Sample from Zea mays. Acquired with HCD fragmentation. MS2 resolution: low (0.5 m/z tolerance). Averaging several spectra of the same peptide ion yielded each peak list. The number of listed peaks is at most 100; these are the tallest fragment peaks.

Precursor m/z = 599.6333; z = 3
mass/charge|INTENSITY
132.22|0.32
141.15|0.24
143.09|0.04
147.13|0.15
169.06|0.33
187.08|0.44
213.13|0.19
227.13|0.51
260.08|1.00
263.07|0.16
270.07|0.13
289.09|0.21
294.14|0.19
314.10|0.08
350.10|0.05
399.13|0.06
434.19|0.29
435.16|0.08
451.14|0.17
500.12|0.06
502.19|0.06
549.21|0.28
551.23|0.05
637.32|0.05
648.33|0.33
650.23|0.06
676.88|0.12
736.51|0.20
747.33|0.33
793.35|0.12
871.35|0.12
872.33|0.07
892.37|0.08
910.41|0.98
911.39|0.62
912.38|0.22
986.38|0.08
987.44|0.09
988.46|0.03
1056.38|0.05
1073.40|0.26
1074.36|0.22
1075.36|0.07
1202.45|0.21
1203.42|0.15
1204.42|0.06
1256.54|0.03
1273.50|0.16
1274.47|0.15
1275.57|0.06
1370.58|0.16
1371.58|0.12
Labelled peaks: 147.13 (y1 +K), 294.14 (y2 +F), 871.35 (y6), 986.38 (y7 +D), 1073.40 (y8 +S), 1202.45 (y9 +E), 1273.50 (y10 +A), 637.32 (y10++), 1370.58 (y11 +P), 736.51 (y12++ +T), 227.13 (b2 +II), 1056.38 (y8-NH3), 1256.54 (y10-NH3), 676.88 (y11-H2O++), 793.35 (b8-H2O), 872.33 (y6 isotope), 1074.36 (y8 isotope), 1203.42 (y9 isotope), 1274.47 (y10 isotope), 1371.58 (y11 isotope)
Interpretation: IIVTPAESDNYYHFK (prob. 0.99)
Molecular formula: C84H121N19O25 | Calculated monoisotopic mass: 1795.8781 Da | Taxon: Zea mays